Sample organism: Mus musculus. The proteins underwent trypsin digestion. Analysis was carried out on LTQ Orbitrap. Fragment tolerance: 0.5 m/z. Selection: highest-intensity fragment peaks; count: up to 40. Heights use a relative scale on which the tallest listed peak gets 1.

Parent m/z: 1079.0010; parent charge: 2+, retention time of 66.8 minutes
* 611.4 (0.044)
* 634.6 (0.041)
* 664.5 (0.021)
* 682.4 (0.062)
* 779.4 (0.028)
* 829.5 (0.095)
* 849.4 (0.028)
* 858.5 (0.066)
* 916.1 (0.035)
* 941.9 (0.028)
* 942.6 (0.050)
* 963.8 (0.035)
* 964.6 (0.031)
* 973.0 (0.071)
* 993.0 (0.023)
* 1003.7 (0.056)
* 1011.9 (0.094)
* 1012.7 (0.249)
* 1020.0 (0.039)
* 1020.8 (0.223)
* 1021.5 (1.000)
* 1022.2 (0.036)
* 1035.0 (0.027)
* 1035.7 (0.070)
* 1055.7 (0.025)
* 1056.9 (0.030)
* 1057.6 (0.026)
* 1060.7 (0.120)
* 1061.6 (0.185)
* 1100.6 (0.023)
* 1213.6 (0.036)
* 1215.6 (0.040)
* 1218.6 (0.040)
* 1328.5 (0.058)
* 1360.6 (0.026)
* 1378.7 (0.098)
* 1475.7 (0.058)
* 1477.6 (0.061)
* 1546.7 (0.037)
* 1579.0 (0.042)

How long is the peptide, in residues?
18 residues.

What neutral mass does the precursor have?
Take the m/z, subtract 1.00728, multiply what remains by 2, and you get 2155.987 Da.

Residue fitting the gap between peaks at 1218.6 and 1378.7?
With a residue mass of 160.0, cysteine (C) with carbamidomethylation matches the gap of 160.1.

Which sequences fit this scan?
DPNDHTVC[Carbamidomethyl]YLLFANQSEK[Label:13C(6)]
Probability correct: 99%

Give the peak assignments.
y5 611.4, y6-H2O 664.5, y6 682.4, b7 779.4, y7 829.5, y14++ 858.5, y15++ 916.1, y8 942.6, y16++ 973.0, y17-H2O++ 1012.7, y17++ 1021.5, y9 1055.7, b10 1215.6, y10 1218.6, b11 1328.5, y11-H2O 1360.6, y11 1378.7, b12 1475.7, y12 1477.6, b13 1546.7, y13 1579.0

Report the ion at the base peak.
What appears at m/z 1021.5 is y17++, namely the last 17 residues (PNDHTVCYLLFANQSEK), charge 2+.

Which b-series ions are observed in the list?
b7, b10, b11, b12 and b13.

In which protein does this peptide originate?
NADH-cytochrome b5 reductase 3 (Cyb5r3, Q9DCN2), residues 197 to 214.